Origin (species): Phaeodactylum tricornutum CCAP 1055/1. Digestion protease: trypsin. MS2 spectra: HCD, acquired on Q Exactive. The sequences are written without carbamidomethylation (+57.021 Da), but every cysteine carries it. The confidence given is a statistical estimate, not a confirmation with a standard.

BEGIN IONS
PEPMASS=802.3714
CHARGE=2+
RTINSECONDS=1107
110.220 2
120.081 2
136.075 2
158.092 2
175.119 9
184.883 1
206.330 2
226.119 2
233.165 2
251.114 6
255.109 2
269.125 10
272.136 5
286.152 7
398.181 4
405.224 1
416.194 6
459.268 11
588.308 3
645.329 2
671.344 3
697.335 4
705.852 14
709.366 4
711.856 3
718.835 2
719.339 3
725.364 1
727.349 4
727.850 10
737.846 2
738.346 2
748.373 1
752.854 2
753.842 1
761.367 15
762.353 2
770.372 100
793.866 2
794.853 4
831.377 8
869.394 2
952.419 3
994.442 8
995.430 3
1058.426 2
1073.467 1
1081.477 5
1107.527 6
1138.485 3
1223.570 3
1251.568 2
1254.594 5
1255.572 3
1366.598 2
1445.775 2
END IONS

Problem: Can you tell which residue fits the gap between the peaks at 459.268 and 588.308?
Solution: The residue matching the gap of 129.040 is glutamate (E), residue mass 129.043.

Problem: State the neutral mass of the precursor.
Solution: Evaluating 2 × (m/z − 1.00728) gives 1602.728 Da.

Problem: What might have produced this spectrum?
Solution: ERFLYCM[Oxidation]EGINR
Conf.: 0.99

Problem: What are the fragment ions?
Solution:
770.372	precursor-CH4SO++
705.852	y11-CH4SO++
459.268	y4
269.125	b2-NH3
175.119	y1
831.377	y7-CH4SO
994.442	y8-CH4SO
286.152	b2
1107.527	y9-CH4SO
416.194	b3-NH3
272.136	y2-NH3
1254.594	y10-CH4SO
1081.477	b8-CH4SO
709.366	b5
671.344	y6-CH4SO
588.308	y5
120.081	imm. F
793.866	precursor-NH3++
158.092	y1-NH3
738.346	y11++ isotope
737.846	y11++
1058.426	y8
136.075	imm. Y
869.394	b6
405.224	a3

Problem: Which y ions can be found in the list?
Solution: y1, y4, y5, y8 and y11.

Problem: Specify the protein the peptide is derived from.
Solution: Ribulose bisphosphate carboxylase large chain (rbcL, Q9TK52), residues 220 to 231.

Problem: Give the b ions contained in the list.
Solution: b2, b5 and b6.